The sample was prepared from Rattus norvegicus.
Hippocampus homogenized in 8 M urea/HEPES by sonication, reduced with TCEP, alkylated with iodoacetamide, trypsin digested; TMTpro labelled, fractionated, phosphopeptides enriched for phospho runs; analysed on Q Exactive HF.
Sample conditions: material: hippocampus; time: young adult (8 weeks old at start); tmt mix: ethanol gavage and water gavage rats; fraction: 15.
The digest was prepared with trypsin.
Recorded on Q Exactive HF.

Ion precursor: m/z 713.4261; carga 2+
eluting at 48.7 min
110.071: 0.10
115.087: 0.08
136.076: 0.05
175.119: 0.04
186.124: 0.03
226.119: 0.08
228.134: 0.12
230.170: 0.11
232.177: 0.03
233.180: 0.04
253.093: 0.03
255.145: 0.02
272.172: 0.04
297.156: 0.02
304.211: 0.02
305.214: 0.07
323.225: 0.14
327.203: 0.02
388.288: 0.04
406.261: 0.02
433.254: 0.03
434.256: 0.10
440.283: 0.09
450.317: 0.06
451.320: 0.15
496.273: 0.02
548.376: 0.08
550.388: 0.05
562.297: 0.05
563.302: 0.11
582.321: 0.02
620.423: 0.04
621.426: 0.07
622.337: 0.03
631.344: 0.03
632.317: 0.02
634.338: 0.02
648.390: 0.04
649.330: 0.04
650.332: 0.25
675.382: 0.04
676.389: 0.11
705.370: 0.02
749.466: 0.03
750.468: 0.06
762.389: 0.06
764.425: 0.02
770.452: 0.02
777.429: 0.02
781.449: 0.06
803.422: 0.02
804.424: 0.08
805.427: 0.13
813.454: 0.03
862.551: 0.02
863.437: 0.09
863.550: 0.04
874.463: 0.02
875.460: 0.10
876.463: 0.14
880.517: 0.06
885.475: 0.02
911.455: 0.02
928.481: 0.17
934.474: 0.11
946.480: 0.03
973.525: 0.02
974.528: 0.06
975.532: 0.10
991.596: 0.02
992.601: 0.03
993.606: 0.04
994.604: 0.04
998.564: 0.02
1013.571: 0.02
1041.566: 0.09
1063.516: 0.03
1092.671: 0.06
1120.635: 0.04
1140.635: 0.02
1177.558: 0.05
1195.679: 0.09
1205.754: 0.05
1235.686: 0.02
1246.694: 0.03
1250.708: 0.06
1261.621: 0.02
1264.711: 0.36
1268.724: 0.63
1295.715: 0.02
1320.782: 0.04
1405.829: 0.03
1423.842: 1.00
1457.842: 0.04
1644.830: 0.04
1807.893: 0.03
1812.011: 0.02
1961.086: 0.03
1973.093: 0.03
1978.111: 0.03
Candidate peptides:
1. [TMTpro]-EEIEAVK[TMTpro], probability 0.60
2. [TMTpro]-EELEAVK[TMTpro], probability 0.40
Mass alone cannot separate the I and L versions.
Precursor neutral mass: 1424.838 Da
Identified fragments for the first candidate: intact tag 305.214, a1 406.261, b1 434.256, y1 451.320, y2 550.388, b2 563.302, y3 621.426, a3 648.390, b3 676.389, y4 750.468, a4 777.429, b4 805.427, y5 863.550, b5 876.463, b6 975.532, y6 992.601, y6 isotope 993.606, y6 2nd isotope 994.604